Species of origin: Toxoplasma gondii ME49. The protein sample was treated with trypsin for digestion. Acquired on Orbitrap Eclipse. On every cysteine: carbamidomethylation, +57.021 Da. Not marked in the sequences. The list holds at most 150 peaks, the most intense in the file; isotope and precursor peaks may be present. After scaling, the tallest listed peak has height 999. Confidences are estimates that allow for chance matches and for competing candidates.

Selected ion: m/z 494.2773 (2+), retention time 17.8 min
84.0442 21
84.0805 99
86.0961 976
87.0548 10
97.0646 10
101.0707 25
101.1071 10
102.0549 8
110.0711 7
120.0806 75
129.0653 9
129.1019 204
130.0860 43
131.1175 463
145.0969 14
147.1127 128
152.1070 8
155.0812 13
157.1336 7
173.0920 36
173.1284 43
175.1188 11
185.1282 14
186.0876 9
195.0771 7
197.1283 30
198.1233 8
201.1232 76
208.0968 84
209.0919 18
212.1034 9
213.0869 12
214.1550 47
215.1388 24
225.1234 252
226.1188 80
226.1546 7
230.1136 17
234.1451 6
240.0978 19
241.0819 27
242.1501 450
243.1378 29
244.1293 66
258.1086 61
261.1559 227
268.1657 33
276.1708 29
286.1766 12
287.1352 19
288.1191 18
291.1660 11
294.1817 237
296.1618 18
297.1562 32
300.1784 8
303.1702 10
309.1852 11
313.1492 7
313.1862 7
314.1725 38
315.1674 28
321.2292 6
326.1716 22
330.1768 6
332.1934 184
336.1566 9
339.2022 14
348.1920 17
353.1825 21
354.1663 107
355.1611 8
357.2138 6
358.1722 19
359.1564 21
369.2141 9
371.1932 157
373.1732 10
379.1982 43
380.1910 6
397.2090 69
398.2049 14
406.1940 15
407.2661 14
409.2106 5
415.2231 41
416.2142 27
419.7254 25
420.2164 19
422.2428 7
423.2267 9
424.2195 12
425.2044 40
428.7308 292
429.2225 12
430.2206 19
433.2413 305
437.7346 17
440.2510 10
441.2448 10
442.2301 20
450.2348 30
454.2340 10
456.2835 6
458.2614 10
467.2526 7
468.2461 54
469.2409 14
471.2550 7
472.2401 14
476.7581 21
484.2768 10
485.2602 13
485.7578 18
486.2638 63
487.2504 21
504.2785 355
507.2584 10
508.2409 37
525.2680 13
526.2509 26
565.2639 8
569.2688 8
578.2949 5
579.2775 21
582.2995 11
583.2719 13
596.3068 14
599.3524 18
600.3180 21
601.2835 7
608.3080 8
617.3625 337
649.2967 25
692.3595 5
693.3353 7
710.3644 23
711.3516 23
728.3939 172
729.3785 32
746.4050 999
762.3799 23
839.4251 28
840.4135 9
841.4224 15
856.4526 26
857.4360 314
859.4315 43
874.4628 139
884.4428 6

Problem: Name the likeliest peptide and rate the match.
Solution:
#1 LQELATANK	0.99

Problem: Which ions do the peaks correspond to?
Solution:
imm(E-H2O) 84.0442
imm(K-NH3) 84.0805
imm(L/I) 86.0961
imm(N) 87.0548
imm(Q) 101.0707
imm(K) 101.1071
imm(E) 102.0549
y1-H2O 129.1019
y1-NH3 130.0860
int(AT-CO) 145.0969
y1 147.1127
int(AT-H2O) 155.0812
int(LA-CO) 157.1336
int(AT) 173.0920
int(LA) 185.1282
int(AN) 186.0876
a2 214.1550
b2-NH3 225.1234
int(QE-CO) 230.1136
int(QE-H2O) 240.0978
b2 242.1501
y2-NH3 244.1293
int(QE) 258.1086
y2 261.1559
int(LAT-H2O) 268.1657
int(LAT) 286.1766
int(TAN) 287.1352
int(ELA-H2O) 296.1618
y6-H2O 2+ 300.1784
y6 2+ 309.1852
int(ELA) 314.1725
y3-NH3 315.1674
y3 332.1934
b3-H2O 353.1825
b3-NH3 354.1663
int(LATA) 357.2138
int(ATAN) 358.1722
b3 371.1932
y4-NH3 416.2142
y8-H2O 2+ 428.7308
y8-NH3 2+ 429.2225
y4 433.2413
y8 2+ 437.7346
int(QELA) 442.2301
a4 456.2835
b4-NH3 467.2526
b4 484.2768
y5-H2O 486.2638
y5-NH3 487.2504
y5 504.2785
y6-H2O 599.3524
y6 617.3625
y7-H2O 728.3939
y7-NH3 729.3785
y7 746.4050
y8-H2O 856.4526
y8-NH3 857.4360
y8 874.4628